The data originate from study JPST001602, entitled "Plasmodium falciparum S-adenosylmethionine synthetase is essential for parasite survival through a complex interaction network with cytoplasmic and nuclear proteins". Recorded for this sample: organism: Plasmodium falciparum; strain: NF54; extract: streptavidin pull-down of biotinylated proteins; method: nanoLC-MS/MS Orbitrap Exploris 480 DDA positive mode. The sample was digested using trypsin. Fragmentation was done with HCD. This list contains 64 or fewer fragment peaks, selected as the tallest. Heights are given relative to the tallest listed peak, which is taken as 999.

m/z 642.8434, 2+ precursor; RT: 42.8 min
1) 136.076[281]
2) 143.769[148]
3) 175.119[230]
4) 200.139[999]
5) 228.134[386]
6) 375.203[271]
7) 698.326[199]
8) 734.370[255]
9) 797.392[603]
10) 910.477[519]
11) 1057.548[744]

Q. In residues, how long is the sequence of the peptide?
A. The peptide has 10 residues.

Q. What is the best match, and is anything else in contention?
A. NLFIVNDFFR (99%)

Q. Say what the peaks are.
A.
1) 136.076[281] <?>
2) 143.769[148] <?>
3) 175.119[230] <y1>
4) 200.139[999] <a2>
5) 228.134[386] <b2>
6) 375.203[271] <b3>
7) 698.326[199] <y5>
8) 734.370[255] <?>
9) 797.392[603] <y6>
10) 910.477[519] <y7>
11) 1057.548[744] <y8>

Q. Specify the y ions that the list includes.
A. y1, y5, y6, y7 and y8.